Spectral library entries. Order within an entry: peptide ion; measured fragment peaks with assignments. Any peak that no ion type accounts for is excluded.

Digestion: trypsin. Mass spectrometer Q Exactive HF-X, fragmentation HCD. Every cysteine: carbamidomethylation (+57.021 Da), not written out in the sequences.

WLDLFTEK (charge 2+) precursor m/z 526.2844
102.056 → 5 "immonium E"
120.082 → 22 "immonium F"
129.104 → 17 "y1-H2O"
130.088 → 12 "y1-NH3"
147.115 → 23 "y1"
159.094 → 92 "immonium W"
201.126 → 7 "internal LD-CO"
229.121 → 11 "internal LD"
258.147 → 9 "y2-H2O"
272.179 → 81 "a2"
276.160 → 13 "y2"
300.176 → 9 "b2"
342.207 → 7 "internal LDL"
376.190 → 8 "internal DLF"
377.208 → 31 "y3"
477.239 → 5 "internal DLFT"
506.266 → 4 "y4-H2O"
517.770 → 23 "precursor-NH3++"
524.278 → 25 "y4"
637.365 → 25 "y5"
734.377 → 8 "y6-H2O"
752.392 → 100 "y6"
865.478 → 59 "y7"
How sure: secure, 99%

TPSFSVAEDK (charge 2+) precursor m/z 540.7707
120.083 → 59 "immonium F"
129.104 → 54 "y1-H2O"
130.088 → 22 "y1-NH3"
147.115 → 43 "y1"
171.115 → 72 "a2"
199.110 → 55 "b2"
262.143 → 51 "y2"
462.225 → 32 "y4"
490.246 → 100 "y9++"
531.771 → 18 "precursor-H2O++"
532.275 → 23 "precursor-H2O++ isotope"
561.295 → 16 "y5"
648.328 → 57 "y6"
795.399 → 42 "y7"
882.432 → 91 "y8"
How sure: secure, 99%

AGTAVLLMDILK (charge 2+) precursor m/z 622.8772
101.073 → 6 "a2"
129.068 → 5 "b2"
129.104 → 13 "y1-H2O"
130.088 → 9 "y1-NH3"
143.120 → 6 "internal AV-CO"
145.099 → 8 "internal TA-CO"
147.114 → 17 "y1"
155.083 → 7 "internal TA-H2O"
159.078 → 5 "internal GT"
171.115 → 8 "internal AV"
173.094 → 9 "internal TA"
185.167 → 12 "internal VL-CO"
199.182 → 8 "internal LL-CO"
212.106 → 37 "b3-H2O"
213.162 → 6 "internal VL"
227.178 → 9 "internal LL"
230.117 → 26 "b3"
260.199 → 14 "y2"
283.144 → 48 "b4-H2O"
284.199 → 6 "internal AVL"
301.155 → 27 "b4"
329.186 → 6 "internal GTAV"
360.163 → 14 "internal LMD"
372.229 → 12 "a5"
373.283 → 13 "y3"
382.213 → 19 "b5-H2O"
400.225 → 16 "b5"
473.248 → 19 "internal LLMD"
488.315 → 15 "y4"
495.298 → 11 "b6-H2O"
513.304 → 6 "b6"
549.839 → 9 "y10-H2O++"
608.379 → 5 "b7-H2O"
619.355 → 36 "y5"
732.441 → 56 "y6"
845.528 → 100 "y7"
944.600 → 49 "y8"
1015.631 → 19 "y9"
How sure: secure, 99%

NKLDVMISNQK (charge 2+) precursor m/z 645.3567
129.104 → 100 "y1-H2O"
130.088 → 7 "y1-NH3"
147.115 → 16 "y1"
225.140 → 8 "b2-H2O"
226.122 → 42 "b2-NH3"
242.189 → 6 "internal KL"
243.149 → 40 "b2"
257.164 → 4 "y2-H2O"
258.148 → 10 "y2-NH3"
275.175 → 7 "y2"
315.173 → 4 "internal ISN"
338.223 → 15 "b3-H2O"
339.207 → 9 "b3-NH3"
356.234 → 31 "b3"
389.220 → 10 "y3"
459.226 → 10 "y4-NH3"
471.263 → 11 "b4"
476.253 → 29 "y4"
570.335 → 8 "b5"
588.336 → 12 "y10++"
589.339 → 26 "y5"
636.844 → 19 "precursor-NH3++"
684.344 → 4 "b6-NH3"
701.377 → 7 "b6"
720.380 → 26 "y6"
814.463 → 6 "b7"
819.450 → 20 "y7"
917.457 → 5 "y8-NH3"
934.478 → 57 "y8"
1030.535 → 5 "y9-NH3"
1047.564 → 58 "y9"
How sure: secure, 99%

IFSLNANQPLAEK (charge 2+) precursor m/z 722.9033
102.057 → 18 "immonium E"
120.083 → 62 "immonium F"
129.104 → 28 "y1-H2O"
147.115 → 29 "y1"
233.168 → 100 "a2"
258.148 → 12 "y2-H2O"
261.163 → 59 "b2"
276.160 → 11 "y2"
330.185 → 35 "b3-H2O"
347.197 → 24 "y3"
348.196 → 39 "b3"
557.336 → 74 "y5"
799.442 → 33 "y7"
870.480 → 33 "y8"
984.523 → 58 "y9"
1097.605 → 20 "y10"
1184.644 → 57 "y11"
How sure: secure, 99%